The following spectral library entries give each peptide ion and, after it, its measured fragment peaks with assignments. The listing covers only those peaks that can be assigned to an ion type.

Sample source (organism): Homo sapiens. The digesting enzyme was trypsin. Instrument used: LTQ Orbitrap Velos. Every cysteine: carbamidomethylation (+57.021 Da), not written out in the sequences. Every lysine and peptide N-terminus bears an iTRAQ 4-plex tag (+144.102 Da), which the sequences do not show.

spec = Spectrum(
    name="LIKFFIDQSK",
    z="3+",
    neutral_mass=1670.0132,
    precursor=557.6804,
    ms2=[(120.081, 163, "immonium F"), (258.193, 106, "b1"), (291.215, 1000, "y1"), (322.241, 230, "b3^2+"), (378.248, 318, "y2"), (395.776, 405, "b4^2+"), (469.310, 487, "b5^2+"), (488.296, 152, "y3-18"), (489.279, 412, "y3-17"), (506.305, 297, "y3"), (583.366, 343, "b7^2+"), (650.879, 132, "y8^2+"), (734.415, 449, "y5")]
)
Match confidence: high, 99%

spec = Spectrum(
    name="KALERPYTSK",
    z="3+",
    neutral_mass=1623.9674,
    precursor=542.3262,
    ms2=[(145.108, 319, "tag ion"), (291.215, 686, "y1"), (301.218, 108, "b3^2+"), (365.738, 149, "b4^2+"), (370.208, 80, "y5^2+"), (378.246, 260, "y2"), (435.276, 427, "b5-17^2+"), (439.744, 82, "y6-17^2+"), (443.788, 684, "b5^2+"), (448.259, 288, "y6^2+"), (479.295, 467, "y3"), (483.806, 87, "b6-17^2+"), (536.328, 214, "parent-18^3+"), (536.655, 573, "parent-17^3+"), (569.323, 121, "y8^2+"), (601.432, 114, "b3"), (604.841, 506, "y9^2+"), (642.358, 219, "y4"), (721.405, 64, "y5-18"), (730.473, 201, "b4"), (739.411, 1000, "y5"), (869.543, 120, "b5-17"), (1208.672, 104, "y9")]
)
Match confidence: high, 99%